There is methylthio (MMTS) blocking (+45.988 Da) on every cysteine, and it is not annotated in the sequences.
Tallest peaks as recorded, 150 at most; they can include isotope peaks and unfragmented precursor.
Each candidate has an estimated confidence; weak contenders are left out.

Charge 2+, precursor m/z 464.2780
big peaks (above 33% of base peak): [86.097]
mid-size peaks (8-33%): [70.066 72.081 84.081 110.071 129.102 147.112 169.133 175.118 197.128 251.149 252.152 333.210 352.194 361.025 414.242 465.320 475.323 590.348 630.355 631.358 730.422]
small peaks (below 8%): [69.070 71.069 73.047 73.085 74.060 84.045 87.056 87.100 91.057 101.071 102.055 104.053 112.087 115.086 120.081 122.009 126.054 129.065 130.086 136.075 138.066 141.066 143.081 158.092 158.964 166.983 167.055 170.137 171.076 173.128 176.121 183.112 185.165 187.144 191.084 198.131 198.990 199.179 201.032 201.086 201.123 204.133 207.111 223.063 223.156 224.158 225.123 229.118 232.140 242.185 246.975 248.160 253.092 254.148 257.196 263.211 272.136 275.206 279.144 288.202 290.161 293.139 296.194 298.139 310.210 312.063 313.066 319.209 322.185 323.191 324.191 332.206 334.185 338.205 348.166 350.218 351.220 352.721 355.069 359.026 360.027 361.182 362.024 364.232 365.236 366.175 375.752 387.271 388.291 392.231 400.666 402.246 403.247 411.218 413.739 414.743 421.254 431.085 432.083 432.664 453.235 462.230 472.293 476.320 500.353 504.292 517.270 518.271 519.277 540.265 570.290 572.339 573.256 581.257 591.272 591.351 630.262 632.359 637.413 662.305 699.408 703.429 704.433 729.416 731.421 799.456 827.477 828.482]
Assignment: (-17.03)-QLIDSLKK [0.99]
Modifications: cyclisation to pyroglutamate on the N-terminus
Formula: C42H74N10O13
Theoretical neutral mass: 926.5437 Da
Precursor mass error: -2.4 ppm
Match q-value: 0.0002
From protein: DNA primase small subunit (PRI1, P10363)
Residues: 253-260
Protein's organism: Saccharomyces cerevisiae
Precursor neutral mass: 926.541 Da
Fragment ions: 147.112 [y1]; 275.206 [y2]; 388.291 [y3]; 475.323 [y4]; 590.348 [y5]; 703.429 [y6]; 225.123 [b2]; 338.205 [b3]; 453.235 [b4]; 540.265 [b5]; 129.102 [y1-H2O]; 130.086 [y1-NH3]; 257.196 [y2-H2O]; 572.339 [y5-H2O]; 207.111 [b2-H2O]; 84.045 [a1]; 197.128 [a2]; 310.210 [a3]; 84.081 [immonium K-NH3]; 86.097 [immonium L/I]; 101.071 [immonium Q]; 87.100 [immonium L/I iso1]; 198.131 [a2 iso1]; 591.351 [y5 iso1]; 704.433 [y6 iso1]

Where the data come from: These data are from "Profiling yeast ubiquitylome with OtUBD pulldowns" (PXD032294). The sample analysed here came from Saccharomyces cerevisiae. The sample: material: whole cell lysate, affinity pulldown eluate; medium: YPD; time: mid-exponential phase. Digestion protease: trypsin. The mass spectrometer used for acquisition was Q Exactive.